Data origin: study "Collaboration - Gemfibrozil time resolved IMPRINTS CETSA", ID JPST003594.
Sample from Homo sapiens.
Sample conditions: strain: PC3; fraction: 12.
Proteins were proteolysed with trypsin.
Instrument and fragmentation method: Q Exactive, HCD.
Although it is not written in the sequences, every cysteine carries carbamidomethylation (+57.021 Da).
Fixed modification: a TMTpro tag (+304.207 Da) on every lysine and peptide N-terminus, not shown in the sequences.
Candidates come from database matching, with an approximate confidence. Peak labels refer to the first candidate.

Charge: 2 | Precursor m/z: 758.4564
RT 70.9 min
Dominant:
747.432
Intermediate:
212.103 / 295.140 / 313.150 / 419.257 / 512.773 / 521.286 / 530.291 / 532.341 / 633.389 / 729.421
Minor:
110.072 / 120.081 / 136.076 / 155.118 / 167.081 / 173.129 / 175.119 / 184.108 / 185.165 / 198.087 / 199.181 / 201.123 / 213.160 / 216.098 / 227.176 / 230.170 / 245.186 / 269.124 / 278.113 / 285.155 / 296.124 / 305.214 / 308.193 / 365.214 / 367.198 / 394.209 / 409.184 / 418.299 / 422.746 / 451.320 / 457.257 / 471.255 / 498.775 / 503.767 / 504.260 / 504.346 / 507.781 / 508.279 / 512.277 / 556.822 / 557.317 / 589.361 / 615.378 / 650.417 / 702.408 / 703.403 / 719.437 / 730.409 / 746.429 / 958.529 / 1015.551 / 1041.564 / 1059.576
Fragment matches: y2 +IL = 245.19 | b1 +N = 419.26 | b2 +L = 532.34 | b3 +T = 633.39 | b4 +N = 747.43 | b6 +PN = 958.53 | b7 +T = 1059.58 | y2-H2O = 227.18 | b3-H2O = 615.38 | b4-H2O = 729.42 | b4-NH3 = 730.41 | b7-H2O = 1041.56 | a2 = 504.35 | a4 = 719.44 | internal-TV-CO = 173.13 | internal-NP-CO = 184.11 | internal-VI-CO = 185.17 | internal-TN-H2O = 198.09 | internal-TV = 201.12 | internal-NP = 212.10 | internal-VI = 213.16 | internal-TN = 216.10 | internal-TNP-H2O = 295.14 | internal-TNP = 313.15 | whole tag = 305.21
Match: NLTNPNTVIIL, very strong, 99%
Formula: C62[13C]7H119N15[15N]2O20; Calculated mass: 1514.8993 Da; Precursor error: -0.7 ppm; Intensity explained: 65%; Bond coverage: 7 of 10; Protein match: Ras-related protein Rab-14 (RAB14, P61106); Residues: 111-121; Protein's organism: Homo sapiens; Residues whose order the peaks leave open: P5-N6, V8-I9